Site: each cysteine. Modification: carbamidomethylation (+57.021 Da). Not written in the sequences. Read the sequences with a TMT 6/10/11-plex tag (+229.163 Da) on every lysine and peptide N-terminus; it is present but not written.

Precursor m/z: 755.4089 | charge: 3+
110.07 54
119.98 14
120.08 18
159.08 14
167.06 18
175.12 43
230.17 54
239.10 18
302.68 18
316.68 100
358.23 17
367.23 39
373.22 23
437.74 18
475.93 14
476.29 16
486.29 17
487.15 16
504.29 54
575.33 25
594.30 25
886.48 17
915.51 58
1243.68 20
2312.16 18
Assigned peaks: y1 +R = 175.12 | y5 = 575.33 | y9 = 915.51 | y13 = 1243.68 | b1 +H = 367.23 | b2 +H = 504.29 | b3++ +Q = 316.68 | b4++ +I = 373.22 | b5++ +E = 437.74 | a2 = 476.29 | int. TG = 159.08 | Imm-H = 110.07 | Imm-F = 120.08 | tag ion = 230.17
First choice: HHQIEFTGGLGPSVGMVLR 99%
Modifications: only the fixed ones; Calculated monoisotopic mass: 2263.2098 Da; Error: -2.2 ppm; Explained intensity: 74%; Source protein: Alanine--glyoxylate aminotransferase (agxtb, Q6PHK4); Location: 373-391; Neutral mass: 2263.205 Da

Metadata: Biological source: Danio rerio. Sample details: material: liver; time: 21 days exposure. Enzymatic digestion was performed using trypsin. Measurements were performed with Q Exactive as the instrument.